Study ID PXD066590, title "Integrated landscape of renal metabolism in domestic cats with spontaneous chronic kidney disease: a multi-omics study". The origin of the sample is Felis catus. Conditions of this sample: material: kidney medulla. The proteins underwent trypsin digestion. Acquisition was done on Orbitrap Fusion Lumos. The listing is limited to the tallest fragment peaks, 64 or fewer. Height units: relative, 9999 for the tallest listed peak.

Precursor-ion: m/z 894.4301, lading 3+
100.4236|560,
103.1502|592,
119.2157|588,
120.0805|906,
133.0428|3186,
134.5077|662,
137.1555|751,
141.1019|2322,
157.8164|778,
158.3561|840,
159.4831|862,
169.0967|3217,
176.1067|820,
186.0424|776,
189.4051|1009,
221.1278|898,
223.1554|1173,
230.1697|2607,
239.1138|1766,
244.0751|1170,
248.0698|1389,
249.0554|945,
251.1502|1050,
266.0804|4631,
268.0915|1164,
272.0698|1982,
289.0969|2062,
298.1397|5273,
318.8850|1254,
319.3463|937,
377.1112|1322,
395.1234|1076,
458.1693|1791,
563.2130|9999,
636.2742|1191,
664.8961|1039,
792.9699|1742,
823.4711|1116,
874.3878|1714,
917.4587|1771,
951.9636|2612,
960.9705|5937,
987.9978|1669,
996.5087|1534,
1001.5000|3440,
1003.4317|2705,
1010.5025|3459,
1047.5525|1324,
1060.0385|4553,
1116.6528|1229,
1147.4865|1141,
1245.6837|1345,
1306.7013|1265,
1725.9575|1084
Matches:
1. FTC[+57.0215]QVTHEGSTVEK[+229.1629]SVVPAEC[+57.0215]S (probable)
Mods: carbamidomethylation on C3, a TMT 6/10/11-plex tag on K14 and carbamidomethylation on C21 | Elemental formula: C110[13C]4H182N29[15N]O40S2 | Theoretical neutral mass: 2680.2676 Da | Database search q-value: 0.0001
Labelled peaks: y5 = 563.2130; b15^2 = 960.9705; internal-PAE = 298.1397; y2 = 266.0804; b17^2 = 1060.0385; b16^2 = 1010.5025; b16-H2O^2 = 1001.5000; internal-PA = 169.0967; immonium C(cam) = 133.0428; b8 = 1003.4317; b15-H2O^2 = 951.9636; whole tag = 230.1697; internal-PA-CO = 141.1019; internal-C[+57.0215]Q = 289.0969; internal-PAEC[+57.0215] = 458.1693; b14^2 = 917.4587; internal-TH = 239.1138; b7 = 874.3878; y2-H2O = 248.0698; y3-H2O = 377.1112; b10 = 1147.4865; y3 = 395.1234; immonium F = 120.0805; a2 = 221.1278